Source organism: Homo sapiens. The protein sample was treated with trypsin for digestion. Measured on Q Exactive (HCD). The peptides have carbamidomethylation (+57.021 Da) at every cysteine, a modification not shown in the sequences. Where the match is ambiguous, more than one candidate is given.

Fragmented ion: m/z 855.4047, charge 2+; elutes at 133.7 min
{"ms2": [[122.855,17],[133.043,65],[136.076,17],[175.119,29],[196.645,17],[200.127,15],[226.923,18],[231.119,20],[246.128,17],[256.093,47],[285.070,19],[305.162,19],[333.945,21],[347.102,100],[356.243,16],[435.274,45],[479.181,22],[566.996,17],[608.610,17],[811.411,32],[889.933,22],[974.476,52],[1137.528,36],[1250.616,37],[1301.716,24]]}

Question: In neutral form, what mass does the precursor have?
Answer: By the relation M = (m/z − 1.00728) × 2, M is 1708.795 Da.

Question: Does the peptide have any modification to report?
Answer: Negative.

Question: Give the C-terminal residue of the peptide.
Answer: Arginine, R.

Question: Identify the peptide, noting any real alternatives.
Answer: ADCILYYGFGDIFR
ID confidence: 0.99

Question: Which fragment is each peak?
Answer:
- 175.119: y(1)
- 435.274: y(3)
- 811.411: y(7)
- 974.476: y(8)
- 1137.528: y(9)
- 1250.616: y(10)
- 347.102: b(3)
- 305.162: y(2)-NH3
- 133.043: imm(C(cam))
- 136.076: imm(Y)